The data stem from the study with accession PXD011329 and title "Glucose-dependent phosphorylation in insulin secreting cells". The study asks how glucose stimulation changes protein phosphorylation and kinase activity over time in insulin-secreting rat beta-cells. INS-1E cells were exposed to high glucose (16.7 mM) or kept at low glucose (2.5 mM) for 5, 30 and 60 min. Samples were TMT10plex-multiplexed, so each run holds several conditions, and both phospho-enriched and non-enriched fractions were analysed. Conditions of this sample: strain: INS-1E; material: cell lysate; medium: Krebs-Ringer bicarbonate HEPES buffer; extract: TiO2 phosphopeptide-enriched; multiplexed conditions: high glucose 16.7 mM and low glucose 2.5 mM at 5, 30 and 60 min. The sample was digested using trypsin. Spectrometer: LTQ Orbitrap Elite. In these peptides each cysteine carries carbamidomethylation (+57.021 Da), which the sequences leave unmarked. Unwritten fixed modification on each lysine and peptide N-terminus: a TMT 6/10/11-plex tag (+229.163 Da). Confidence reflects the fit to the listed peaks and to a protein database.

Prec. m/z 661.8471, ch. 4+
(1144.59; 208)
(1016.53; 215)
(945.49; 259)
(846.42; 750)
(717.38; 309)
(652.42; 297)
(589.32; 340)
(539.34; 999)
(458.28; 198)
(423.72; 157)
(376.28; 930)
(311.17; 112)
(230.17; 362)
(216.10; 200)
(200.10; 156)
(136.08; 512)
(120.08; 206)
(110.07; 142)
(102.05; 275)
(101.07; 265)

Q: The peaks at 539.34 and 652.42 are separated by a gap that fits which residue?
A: The gap is 113.08, which matches leucine or isoleucine (L/I), residue mass 113.08.

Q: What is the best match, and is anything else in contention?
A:
- EVMQEVAQLSQFDEELYK (almost certain, 99%)

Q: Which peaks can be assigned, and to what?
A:
m/z 376.28: y1
m/z 539.34: y2
m/z 652.42: y3
m/z 458.28: b2
m/z 589.32: b3
m/z 717.38: b4
m/z 846.42: b5
m/z 945.49: b6
m/z 1016.53: b7
m/z 1144.59: b8
m/z 200.10: int. AQ
m/z 216.10: int. SQ
m/z 101.07: immonium Q
m/z 102.05: immonium E
m/z 120.08: immonium F
m/z 136.08: immonium Y
m/z 230.17: whole tag

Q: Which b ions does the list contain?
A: b2, b3, b4, b5, b6, b7 and b8.